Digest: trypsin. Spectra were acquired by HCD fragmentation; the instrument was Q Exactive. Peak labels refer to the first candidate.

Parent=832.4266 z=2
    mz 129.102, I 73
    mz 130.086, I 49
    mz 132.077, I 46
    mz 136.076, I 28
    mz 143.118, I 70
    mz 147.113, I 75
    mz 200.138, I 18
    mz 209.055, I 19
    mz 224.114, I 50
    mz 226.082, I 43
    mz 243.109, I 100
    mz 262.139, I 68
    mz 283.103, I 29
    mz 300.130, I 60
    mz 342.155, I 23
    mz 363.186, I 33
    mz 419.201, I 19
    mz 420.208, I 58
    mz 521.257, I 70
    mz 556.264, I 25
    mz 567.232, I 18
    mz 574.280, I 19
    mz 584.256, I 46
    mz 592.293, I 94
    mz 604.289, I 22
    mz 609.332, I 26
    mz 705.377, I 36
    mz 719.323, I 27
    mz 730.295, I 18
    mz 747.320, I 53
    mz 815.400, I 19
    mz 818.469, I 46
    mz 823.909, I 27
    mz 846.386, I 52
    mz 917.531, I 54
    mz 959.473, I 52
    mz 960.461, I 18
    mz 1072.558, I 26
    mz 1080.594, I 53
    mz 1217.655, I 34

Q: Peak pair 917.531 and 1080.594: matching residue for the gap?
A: The residue mass of tyrosine (Y) is 163.063, which matches the gap of 163.063.

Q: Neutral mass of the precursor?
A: 1662.839 Da, where the mass equals 2 times (m/z − 1.00728).

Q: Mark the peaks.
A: y_1 +K 147.113, y_2 +D 262.139, y_3 +T 363.186, y_4 +G 420.208, y_5 +T 521.257, y_6 +A 592.293, y_7 +I 705.377, y_9 +VL 917.531, y_10 +Y 1080.594, y_11 +H 1217.655, y_11^2 609.332, b_2 +NQ 243.109, b_3 +G 300.130, b_5 +FH 584.256, b_6 +Y 747.320, b_7 +V 846.386, b_8 +L 959.473, b_9 +I 1072.558, y_1-18 129.102, y_1-17 130.086, y_6-18 574.280, b_2-17 226.082, b_3-17 283.103, b_5-17 567.232, b_6-17 730.295, a_5 556.264, a_6 719.323, precursor-17^2 823.909, internal GFH 342.155, imm. Y 136.076

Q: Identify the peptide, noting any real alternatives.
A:
* NQGFHYVLIATGTDK (confidence 99%)

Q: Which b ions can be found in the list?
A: b2, b3, b5, b6, b7, b8 and b9.

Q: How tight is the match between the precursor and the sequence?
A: Error +1.2 ppm vs. calculated m/z 832.4256.

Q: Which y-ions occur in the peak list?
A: y1, y2, y3, y4, y5, y6, y7, y9, y10 and y11.